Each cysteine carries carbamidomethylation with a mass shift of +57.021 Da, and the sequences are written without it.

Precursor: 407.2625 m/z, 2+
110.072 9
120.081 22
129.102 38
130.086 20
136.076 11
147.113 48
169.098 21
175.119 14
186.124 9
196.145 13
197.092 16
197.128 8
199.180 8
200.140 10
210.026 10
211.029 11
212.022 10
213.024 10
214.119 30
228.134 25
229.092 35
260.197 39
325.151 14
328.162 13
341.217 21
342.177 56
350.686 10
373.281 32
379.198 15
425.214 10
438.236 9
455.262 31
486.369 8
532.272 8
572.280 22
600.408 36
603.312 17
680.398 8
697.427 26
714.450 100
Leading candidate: VNNIIIK, 0.99
PTMs: none | Explained intensity: 69% | Bond coverage: 6 of 6 | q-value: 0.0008 | Protein: ATPase expression protein 2, mitochondrial (AEP2, P22136) | Organism: Saccharomyces cerevisiae | Precursor neutral mass: 812.510 Da | Residues the ladder does not order: none
Fragment matches:
m/z 129.102: y1-H2O
m/z 130.086: y1-NH3
m/z 147.113: y1
m/z 186.124: a2
m/z 197.092: b2-NH3
m/z 200.140: NI-CO internal
m/z 214.119: b2
m/z 228.134: NI internal
m/z 229.092: NN internal
m/z 260.197: y2
m/z 328.162: b3
m/z 341.217: NII internal
m/z 342.177: NNI internal
m/z 373.281: y3
m/z 455.262: NNII internal
m/z 486.369: y4
m/z 600.408: y5
m/z 697.427: y6-NH3
m/z 714.450: y6

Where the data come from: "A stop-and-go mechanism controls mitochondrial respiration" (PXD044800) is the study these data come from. Sample from Saccharomyces cerevisiae. The study asks how assembly of respiratory complex IV and ATP synthase (complex V) is coordinated in yeast mitochondria, identifying the protein Mra1 as a brake on complex IV assembly. Mitochondria from wild-type and knockout yeast were analysed by complexome profiling (blue-native gel slices) and by differential label-free proteomics of triplicate mitochondrial preparations. Sample details: material: mitochondria. The proteins were cleaved with trypsin. Tandem mass spectra were obtained on Orbitrap Exploris 480.